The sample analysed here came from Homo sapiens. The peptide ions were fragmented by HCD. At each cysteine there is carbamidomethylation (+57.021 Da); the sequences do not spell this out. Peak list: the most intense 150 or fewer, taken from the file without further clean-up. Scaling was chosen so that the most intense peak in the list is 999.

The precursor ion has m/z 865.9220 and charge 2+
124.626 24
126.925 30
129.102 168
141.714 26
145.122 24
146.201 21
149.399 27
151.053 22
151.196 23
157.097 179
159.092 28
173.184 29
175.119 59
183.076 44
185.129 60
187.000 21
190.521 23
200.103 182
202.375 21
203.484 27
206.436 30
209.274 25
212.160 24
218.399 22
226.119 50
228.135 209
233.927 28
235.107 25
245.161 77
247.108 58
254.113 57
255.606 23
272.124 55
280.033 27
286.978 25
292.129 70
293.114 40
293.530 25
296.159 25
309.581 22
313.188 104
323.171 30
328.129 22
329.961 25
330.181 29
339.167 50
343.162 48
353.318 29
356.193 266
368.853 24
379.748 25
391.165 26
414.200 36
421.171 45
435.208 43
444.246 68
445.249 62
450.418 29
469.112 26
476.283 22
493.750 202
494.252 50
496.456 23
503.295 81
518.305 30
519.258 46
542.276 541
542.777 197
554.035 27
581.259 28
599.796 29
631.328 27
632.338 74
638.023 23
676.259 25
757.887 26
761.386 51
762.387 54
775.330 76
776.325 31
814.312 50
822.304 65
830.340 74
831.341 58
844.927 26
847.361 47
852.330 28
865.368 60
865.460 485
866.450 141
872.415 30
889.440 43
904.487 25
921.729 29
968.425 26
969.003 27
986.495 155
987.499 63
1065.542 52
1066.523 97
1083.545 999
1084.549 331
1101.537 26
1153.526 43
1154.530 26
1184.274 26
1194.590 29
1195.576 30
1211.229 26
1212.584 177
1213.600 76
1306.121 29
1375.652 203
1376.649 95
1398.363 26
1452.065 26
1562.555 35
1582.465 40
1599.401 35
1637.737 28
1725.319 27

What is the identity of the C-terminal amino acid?
Glutamate (E)

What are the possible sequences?
  (carb)-LAQYEPPQEEKRAE, 99%

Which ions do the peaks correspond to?
129.102: a1, 157.097: b1, 200.103: int AQ, 226.119: int PQ, 228.135: b2, 292.129: int QY, 293.114: int YE, 323.171: int PPQ, 339.167: b3-NH3, 356.193: b3, 421.171: int QYE, 493.750: y8^2+, 494.252: y8^2+ iso1, 503.295: y4, 519.258: b4, 542.276: y9^2+, 542.777: y9^2+ iso1, 581.259: int PPQEE, 632.338: y5, 761.386: y6, 872.415: y7-NH3, 889.440: y7, 986.495: y8, 987.499: y8 iso1, 1065.542: y9-H2O, 1066.523: y9-NH3, 1083.545: y9, 1084.549: y9 iso1, 1212.584: y10, 1375.652: y11, 1376.649: y11 iso1

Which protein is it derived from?
c-Myc-binding protein (MYCBP, Q99417), residues 90 to 103.

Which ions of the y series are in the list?
y4, y5, y6, y7, y8, y9, y10 and y11.